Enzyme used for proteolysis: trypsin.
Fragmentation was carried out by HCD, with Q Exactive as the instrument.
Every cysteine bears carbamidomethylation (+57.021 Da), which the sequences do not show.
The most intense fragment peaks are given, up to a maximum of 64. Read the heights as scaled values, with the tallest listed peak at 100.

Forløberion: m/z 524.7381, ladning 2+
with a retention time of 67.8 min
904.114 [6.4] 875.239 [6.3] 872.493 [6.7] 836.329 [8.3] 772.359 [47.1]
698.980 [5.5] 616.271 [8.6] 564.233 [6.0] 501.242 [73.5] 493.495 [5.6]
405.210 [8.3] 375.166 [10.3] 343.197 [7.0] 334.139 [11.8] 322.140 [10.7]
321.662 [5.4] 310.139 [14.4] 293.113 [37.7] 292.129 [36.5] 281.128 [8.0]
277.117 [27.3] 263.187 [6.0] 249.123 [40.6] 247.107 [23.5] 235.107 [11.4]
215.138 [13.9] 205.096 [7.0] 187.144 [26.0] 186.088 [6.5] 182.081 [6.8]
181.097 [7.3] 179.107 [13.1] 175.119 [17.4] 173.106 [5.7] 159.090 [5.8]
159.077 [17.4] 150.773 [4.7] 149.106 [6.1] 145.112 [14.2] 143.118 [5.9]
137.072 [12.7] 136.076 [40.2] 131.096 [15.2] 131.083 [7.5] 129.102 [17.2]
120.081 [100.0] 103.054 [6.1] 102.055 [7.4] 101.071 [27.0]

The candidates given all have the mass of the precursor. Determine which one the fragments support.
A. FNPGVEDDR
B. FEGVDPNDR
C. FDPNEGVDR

B = FEGVDPNDR. Matched ions (b and y): 1 for A, 6 for B and 1 for C.

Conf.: very high
Fragment ions: 120.081 = immonium F; 501.242 = y4; 772.359 = y7; 249.123 = a2; 277.117 = b2; 175.119 = y1; 334.139 = b3; 616.271 = y5; 102.055 = immonium E